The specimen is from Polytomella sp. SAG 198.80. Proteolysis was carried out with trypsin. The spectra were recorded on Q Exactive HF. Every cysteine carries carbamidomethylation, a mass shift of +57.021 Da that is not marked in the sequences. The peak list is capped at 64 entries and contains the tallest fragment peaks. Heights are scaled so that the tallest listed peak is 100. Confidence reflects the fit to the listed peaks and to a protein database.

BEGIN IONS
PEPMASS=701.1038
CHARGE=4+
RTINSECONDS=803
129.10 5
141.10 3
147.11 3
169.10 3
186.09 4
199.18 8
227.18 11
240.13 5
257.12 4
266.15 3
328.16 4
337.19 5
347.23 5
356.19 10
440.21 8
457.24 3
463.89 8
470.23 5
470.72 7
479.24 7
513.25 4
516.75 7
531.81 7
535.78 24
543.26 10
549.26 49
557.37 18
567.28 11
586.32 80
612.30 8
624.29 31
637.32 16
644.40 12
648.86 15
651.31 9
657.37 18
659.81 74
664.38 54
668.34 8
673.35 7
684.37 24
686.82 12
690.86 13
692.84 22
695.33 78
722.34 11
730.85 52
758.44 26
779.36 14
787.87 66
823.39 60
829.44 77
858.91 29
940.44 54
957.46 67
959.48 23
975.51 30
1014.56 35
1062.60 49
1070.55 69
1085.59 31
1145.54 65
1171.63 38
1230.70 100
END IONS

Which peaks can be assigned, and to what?
147.11: y(1) | 347.23: y(3) | 557.37: y(5) | 644.40: y(6) | 758.44: y(7) | 1014.56: y(10) | 1085.59: y(11) | 673.35: b(7) | 337.19: b(7)++ | 516.75: b(11)++ | 567.28: b(12)++ | 624.29: b(13)++ | 659.81: b(14)++ | 440.21: b(14)+++ | 695.33: b(15)++ | 463.89: b(15)+++ | 730.85: b(16)++ | 787.87: b(17)++ | 823.39: b(18)++ | 549.26: b(18)+++ | 858.91: b(19)++ | 129.10: y(1)-H2O | 651.31: b(14)-NH3++ | 686.82: b(15)-NH3++ | 722.34: b(16)-NH3++ | 779.36: b(17)-NH3++ | 141.10: PA-CO internal | 169.10: PA internal | 186.09: NA internal | 257.12: NAA internal

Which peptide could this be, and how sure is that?
  GPAGRPHSASNTNAAANAAANAANSPITVK: 0.99

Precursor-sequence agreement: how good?
Computed m/z 701.1064, giving -3.7 ppm error.

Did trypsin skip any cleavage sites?
Count: 0.

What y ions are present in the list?
y1, y3, y5, y6, y7, y10 and y11.

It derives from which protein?
PB1 domain-containing protein (PPAR00522_LOCUS13407, A0A7S0V5M7, Polytomella parva), residues 163 to 192.